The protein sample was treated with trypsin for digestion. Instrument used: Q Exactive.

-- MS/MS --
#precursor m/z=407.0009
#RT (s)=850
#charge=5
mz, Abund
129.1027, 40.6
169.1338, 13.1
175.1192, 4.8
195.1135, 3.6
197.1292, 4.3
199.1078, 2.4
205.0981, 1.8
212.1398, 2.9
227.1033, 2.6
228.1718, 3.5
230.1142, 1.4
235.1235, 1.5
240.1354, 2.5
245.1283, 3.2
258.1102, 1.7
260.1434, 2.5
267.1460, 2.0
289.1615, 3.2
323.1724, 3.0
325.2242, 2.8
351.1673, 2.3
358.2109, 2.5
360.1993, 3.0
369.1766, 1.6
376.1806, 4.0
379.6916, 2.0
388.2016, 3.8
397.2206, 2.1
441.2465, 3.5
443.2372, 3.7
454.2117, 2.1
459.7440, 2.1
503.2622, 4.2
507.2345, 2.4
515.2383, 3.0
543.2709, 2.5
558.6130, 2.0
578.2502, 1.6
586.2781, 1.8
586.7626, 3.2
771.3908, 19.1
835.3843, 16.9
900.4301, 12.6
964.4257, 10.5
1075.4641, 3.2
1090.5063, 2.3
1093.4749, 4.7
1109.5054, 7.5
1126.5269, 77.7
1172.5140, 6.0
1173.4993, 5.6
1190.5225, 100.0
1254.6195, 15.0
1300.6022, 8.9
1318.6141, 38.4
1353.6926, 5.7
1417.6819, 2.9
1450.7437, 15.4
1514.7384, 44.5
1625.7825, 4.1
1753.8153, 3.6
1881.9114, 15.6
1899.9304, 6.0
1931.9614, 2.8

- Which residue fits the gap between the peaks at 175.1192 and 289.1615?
  The residue mass of asparagine (N) is 114.0429, which matches the gap of 114.0423.

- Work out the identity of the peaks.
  {"175.12": "y1 +R", "289.16": "y2 +N", "360.20": "y3 +A", "507.23": "y4 +M[Oxidation]", "835.38": "y7 +GRD", "964.43": "y8 +E", "1093.47": "y9 +E", "1190.52": "y10 +P", "1318.61": "y11 +K", "1417.68": "y12 +V", "1514.74": "y13 +P", "1899.93": "y16 +KQE", "260.14": "b2 +MK", "388.20": "b3 +Q", "443.24": "y4-CH4SO", "771.39": "y7-CH4SO", "900.43": "y8-CH4SO", "1075.46": "y9-H2O", "1126.53": "y10-CH4SO", "1172.51": "y10-H2O", "1173.50": "y10-NH3", "586.76": "y10-H2O++", "1254.62": "y11-CH4SO", "1300.60": "y11-H2O", "1353.69": "y12-CH4SO", "1450.74": "y13-CH4SO", "1625.78": "y14-H2O", "1753.82": "y15-H2O", "1881.91": "y16-H2O", "169.13": "int. PV-CO", "197.13": "int. PV", "199.11": "int. EP-CO", "227.10": "int. EP", "228.17": "int. VK", "230.11": "int. QE-CO", "258.11": "int. QE", "325.22": "int. PVK"}

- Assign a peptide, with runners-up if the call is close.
  MKQEPVKPEEGRDM[Oxidation]ANR
Match confidence: near certain